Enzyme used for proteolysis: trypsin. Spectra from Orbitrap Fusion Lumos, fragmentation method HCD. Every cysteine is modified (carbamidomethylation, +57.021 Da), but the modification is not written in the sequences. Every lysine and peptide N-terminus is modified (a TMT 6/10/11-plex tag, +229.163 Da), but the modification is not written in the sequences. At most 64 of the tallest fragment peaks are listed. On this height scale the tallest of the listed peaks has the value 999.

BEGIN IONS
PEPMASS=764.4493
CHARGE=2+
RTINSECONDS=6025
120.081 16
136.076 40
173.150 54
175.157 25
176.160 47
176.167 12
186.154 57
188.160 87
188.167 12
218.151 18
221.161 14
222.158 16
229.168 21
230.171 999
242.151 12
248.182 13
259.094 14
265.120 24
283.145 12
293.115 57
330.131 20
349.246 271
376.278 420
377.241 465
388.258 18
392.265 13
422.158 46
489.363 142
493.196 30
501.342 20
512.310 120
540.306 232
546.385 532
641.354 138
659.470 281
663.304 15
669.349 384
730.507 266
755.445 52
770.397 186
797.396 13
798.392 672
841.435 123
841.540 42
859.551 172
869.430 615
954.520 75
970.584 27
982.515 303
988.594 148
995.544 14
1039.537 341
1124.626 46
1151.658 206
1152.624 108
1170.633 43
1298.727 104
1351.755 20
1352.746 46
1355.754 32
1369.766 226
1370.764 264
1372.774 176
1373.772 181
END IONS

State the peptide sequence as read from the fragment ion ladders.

The precursor's neutral mass is 1526.884 Da, given m/z 764.4493 and charge 2+.

In the y series, reading runs from the C-terminus and begins at water plus a proton (19.018):
y1 376.278: +357.260 = K(+229.16)
y2 489.363: +113.085 = L/I
y3 546.385: +57.022 = G
y4 659.470: +113.085 = L/I
y5 730.507: +71.037 = A
y6 859.551: +129.044 = E
y7 988.594: +129.043 = E
y8 1151.658: +163.064 = Y
What remains between the final y ion and the whole peptide (MH+)? 376.23 = F with the terminal +229.16

b ladder, read from the N-terminal end, beginning with a proton (1.007):
b1 377.241: +376.234 = F with the terminal +229.16
b2 540.306: +163.065 = Y
b3 669.349: +129.043 = E
b4 798.392: +129.043 = E
b5 869.430: +71.038 = A
b6 982.515: +113.085 = L/I
b7 1039.537: +57.022 = G
b8 1152.624: +113.087 = L/I
Gap between the last b ion and the whole peptide (MH+, less water): 357.26 = K(+229.16)

Sequence matched: FYEEALGLK (theoretical mass 1526.875 Da). Telling L from I takes more than these masses.

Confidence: 99%
Assignments:
* 120.08 = immonium F
* 136.08 = immonium Y
* 230.17 = whole tag
* 242.15 = internal ALG
* 259.09 = internal EE
* 265.12 = internal YE-CO
* 293.12 = internal YE
* 330.13 = internal EEA
* 349.25 = a1
* 376.28 = y1
* 377.24 = b1
* 422.16 = internal YEE
* 489.36 = y2
* 493.20 = internal YEEA
* 512.31 = a2
* 540.31 = b2
* 546.39 = y3
* 641.35 = a3
* 659.47 = y4
* 669.35 = b3
* 730.51 = y5
* 755.45 = precursor-H2O^2+
* 770.40 = a4
* 798.39 = b4
* 841.44 = a5
* 841.54 = y6-H2O
* 859.55 = y6
* 869.43 = b5
* 954.52 = a6
* 970.58 = y7-H2O
* 982.52 = b6
* 988.59 = y7
* 1039.54 = b7
* 1124.63 = a8
* 1151.66 = y8
* 1152.62 = b8